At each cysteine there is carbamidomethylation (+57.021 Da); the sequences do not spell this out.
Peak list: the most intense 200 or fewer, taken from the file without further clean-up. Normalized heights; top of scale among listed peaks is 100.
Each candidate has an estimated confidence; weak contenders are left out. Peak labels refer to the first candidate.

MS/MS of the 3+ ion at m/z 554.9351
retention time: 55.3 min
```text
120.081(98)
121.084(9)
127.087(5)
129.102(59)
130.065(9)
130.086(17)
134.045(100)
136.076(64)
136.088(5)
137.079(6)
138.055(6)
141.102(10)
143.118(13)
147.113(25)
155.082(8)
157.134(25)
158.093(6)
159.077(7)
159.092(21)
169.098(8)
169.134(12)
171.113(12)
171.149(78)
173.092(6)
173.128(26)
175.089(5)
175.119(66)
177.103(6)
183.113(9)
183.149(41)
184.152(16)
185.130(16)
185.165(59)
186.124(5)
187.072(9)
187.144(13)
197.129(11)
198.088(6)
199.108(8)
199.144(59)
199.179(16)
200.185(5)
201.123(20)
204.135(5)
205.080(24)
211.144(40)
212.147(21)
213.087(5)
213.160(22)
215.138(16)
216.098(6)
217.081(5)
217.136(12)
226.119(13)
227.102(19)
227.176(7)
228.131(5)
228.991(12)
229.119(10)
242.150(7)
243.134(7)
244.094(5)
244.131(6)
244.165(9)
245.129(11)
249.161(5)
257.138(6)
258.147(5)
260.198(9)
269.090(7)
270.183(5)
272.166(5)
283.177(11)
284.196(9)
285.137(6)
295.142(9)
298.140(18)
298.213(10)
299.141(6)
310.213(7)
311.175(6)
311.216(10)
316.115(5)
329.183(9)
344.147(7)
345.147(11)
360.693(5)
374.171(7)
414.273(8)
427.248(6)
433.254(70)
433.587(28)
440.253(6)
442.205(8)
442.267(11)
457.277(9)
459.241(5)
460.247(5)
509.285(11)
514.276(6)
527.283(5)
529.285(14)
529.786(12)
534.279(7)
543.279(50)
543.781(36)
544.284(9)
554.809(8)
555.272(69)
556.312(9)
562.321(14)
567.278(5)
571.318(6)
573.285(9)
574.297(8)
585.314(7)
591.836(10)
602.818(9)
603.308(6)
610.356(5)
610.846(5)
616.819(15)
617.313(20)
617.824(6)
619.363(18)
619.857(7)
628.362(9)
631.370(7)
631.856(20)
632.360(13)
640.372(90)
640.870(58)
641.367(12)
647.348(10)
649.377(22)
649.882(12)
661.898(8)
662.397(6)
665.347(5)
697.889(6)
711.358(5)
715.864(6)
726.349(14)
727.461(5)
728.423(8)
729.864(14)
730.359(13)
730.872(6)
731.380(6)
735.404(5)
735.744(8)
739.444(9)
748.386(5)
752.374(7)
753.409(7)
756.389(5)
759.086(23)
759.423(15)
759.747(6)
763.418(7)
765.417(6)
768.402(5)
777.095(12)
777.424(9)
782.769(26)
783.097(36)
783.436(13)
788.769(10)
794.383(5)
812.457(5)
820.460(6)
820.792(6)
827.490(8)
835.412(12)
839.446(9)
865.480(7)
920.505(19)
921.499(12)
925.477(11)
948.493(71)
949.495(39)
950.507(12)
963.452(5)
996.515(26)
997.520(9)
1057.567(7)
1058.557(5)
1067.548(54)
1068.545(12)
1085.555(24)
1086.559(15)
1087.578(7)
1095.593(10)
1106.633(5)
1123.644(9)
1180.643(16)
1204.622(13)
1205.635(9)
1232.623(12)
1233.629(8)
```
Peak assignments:
y1: 134.045
y2: 205.080
b4: 585.314
b5: 748.386
b6: 835.412
b7: 948.493
b8: 1085.555
b8++: 543.279
b9: 1232.623
b9++: 616.819
b10++: 665.347
b11++: 729.864
y2-H2O: 187.072
y3-H2O: 316.115
b2-NH3++: 127.087
b8-H2O: 1067.548
b8-H2O++: 534.279
a7: 920.505
a9: 1204.622
internal PEA: 298.140
internal FPE: 374.171
immonium F: 120.081
immonium Y: 136.076
immonium W: 159.092
immonium F isotope: 121.084
immonium Y isotope: 137.079
internal PEA isotope: 299.141
b8++ isotope: 543.781
b8++ 2nd isotope: 544.284
b7 isotope: 949.495
b7 2nd isotope: 950.507
b8-H2O isotope: 1068.545
b8 isotope: 1086.559
a9 isotope: 1205.635
b9 isotope: 1233.629
Peptide: LREWYSIHFPEAD (confidence 0.99)
Share of listed intensity explained: 27%
Observed mass: 1661.783 Da
Cleavage: one end was not made by the enzyme
Residues the ladder does not order: L1-W4

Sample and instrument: Sample details: organism: Metallosphaera javensis and Candidatus Micrarchaeota ARM-1; material: whole cells; treatment: co-culture with symbiont ARM-1. Cleaved with trypsin. The instrument in this experiment was Orbitrap Exploris 480; ions were fragmented by HCD.